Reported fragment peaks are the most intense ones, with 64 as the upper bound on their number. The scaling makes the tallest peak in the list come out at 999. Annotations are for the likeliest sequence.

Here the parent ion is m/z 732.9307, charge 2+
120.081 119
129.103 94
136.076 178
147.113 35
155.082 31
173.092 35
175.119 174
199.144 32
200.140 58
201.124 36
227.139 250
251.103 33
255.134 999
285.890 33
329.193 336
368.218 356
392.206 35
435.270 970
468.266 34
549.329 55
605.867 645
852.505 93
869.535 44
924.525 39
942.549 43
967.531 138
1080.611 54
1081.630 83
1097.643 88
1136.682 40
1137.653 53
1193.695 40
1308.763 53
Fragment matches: 175.119 -> y1, 329.193 -> y3, 869.535 -> y8, 435.270 -> y8^2, 1097.643 -> y10, 549.329 -> y10^2, 605.867 -> y11^2, 255.134 -> b2, 368.218 -> b3, 468.266 -> y4-NH3, 852.505 -> y8-NH3, 967.531 -> y9-NH3, 1080.611 -> y10-NH3, 1193.695 -> y11-NH3, 227.139 -> a2, 155.082 -> int. PG
ID: [Delta:H(2)C(2)]-IDILDSALLRPGR
Assignment confidence: 40%
Close rivals: anything else (confidence 60%)

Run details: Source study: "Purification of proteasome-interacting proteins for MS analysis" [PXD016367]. Source organism: Homo sapiens. For digestion, trypsin was used. Note that the data were acquired on Q Exactive with HCD fragmentation.